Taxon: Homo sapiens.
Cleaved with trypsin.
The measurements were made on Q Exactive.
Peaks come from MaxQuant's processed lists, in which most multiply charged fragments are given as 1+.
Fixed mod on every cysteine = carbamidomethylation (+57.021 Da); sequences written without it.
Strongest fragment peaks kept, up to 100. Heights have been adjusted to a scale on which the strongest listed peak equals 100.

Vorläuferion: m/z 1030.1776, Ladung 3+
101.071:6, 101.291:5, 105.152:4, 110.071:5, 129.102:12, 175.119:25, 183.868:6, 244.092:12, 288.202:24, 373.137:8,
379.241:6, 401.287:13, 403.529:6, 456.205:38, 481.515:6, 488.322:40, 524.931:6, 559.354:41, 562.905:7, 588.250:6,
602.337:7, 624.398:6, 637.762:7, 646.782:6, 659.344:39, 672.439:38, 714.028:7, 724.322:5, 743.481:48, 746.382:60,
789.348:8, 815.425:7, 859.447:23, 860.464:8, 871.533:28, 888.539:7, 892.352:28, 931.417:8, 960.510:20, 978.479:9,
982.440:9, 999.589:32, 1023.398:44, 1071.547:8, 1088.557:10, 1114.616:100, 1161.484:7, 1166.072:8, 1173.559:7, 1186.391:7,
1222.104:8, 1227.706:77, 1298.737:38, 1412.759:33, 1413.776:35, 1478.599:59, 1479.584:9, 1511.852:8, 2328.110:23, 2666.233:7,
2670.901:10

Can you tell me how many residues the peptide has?
The peptide is 29 residues long.

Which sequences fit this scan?
MDGGRYPDMPTAADVVNALDQQALASILR
Probability: 0.99

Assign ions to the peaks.
- 1114.616: y10
- 1227.706: y11
- 1478.599: b14
- 743.481: y7
- 1023.398: b9
- 559.354: y5
- 488.322: y4
- 672.439: y6
- 1298.737: y12
- 456.205: internal PTAAD
- 1412.759: y13
- 999.589: y9
- 871.533: y8
- 892.352: b8
- 175.119: y1
- 288.202: y2
- 401.287: y3
- 244.092: internal DQ
- 1511.852: y14
- 789.348: b15++
- 931.417: b18++
- 637.762: b12-H2O++
- 101.071: Q immonium
- 646.782: b12++

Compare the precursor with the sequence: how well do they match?
The m/z should be 1030.1779 in theory, so the error is -0.3 ppm.